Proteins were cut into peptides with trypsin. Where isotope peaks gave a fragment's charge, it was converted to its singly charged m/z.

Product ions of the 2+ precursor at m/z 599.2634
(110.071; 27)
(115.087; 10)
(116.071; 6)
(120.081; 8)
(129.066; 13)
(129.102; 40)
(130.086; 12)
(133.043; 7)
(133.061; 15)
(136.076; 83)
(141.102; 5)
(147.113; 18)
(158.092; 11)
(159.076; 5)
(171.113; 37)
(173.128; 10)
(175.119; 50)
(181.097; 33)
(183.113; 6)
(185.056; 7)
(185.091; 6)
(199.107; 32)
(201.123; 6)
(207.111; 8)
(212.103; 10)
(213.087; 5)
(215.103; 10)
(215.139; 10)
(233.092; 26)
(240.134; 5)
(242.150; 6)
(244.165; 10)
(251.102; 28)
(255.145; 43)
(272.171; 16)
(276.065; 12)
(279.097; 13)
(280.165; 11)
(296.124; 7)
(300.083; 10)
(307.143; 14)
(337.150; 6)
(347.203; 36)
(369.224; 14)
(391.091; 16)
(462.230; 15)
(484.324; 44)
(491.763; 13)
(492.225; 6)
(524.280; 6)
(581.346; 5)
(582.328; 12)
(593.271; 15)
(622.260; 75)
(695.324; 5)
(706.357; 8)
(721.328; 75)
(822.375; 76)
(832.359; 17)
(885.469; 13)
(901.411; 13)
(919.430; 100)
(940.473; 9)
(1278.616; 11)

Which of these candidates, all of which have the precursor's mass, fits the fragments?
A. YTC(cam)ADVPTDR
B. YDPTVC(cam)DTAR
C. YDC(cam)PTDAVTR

Answer: B
The b and y ions that match come to 1 for A, 8 for B and 3 for C.

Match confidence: 99%
Interpreted peaks:
133.043 imm. C(cam)
136.076 imm. Y
158.092 y1-NH3+
171.113 internal PT-CO
173.128 internal TV-CO
175.119 y1+
181.097 internal PT-H2O
183.113 internal TV-H2O
185.091 internal DP-CO
199.107 internal PT
201.123 internal TV
213.087 internal DP
251.102 a2+
276.065 internal C(cam)D
279.097 b2+
347.203 y3+
462.230 y4+
622.260 y5+
721.328 y6+
822.375 y7+
901.411 y8-H2O+
919.430 y8+